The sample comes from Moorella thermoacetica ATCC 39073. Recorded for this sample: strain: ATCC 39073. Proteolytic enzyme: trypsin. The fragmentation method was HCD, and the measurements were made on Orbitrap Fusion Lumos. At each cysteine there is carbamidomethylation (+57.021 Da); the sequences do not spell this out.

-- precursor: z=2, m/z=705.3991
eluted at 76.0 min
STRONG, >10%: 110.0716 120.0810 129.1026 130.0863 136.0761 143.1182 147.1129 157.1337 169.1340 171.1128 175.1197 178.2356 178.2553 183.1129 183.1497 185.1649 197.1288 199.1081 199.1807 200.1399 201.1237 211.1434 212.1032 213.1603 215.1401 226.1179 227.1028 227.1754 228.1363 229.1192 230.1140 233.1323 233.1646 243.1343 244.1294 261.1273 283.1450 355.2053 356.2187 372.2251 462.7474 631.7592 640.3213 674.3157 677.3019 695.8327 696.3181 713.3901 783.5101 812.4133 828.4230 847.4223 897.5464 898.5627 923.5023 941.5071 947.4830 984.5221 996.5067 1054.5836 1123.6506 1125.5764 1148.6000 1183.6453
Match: ILELLDNNLPQK
Confidence: 0.90
Calculated mass: 1408.7926 Da; Intensity explained: 33%; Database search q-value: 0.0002; Precursor neutral mass: 1408.784 Da; Order not fixed by the main ion series: N7-L9, P10-Q11
Fragment matches: y1 = 147.1129, y3 = 372.2251, y6 = 713.3901, y7 = 828.4230, y8 = 941.5071, y9 = 1054.5836, y10 = 1183.6453, b2 = 227.1754, b3 = 356.2187, y1-H2O = 129.1026, y1-NH3 = 130.0863, y8-H2O = 923.5023, y8-NH3^2 = 462.7474, a2 = 199.1807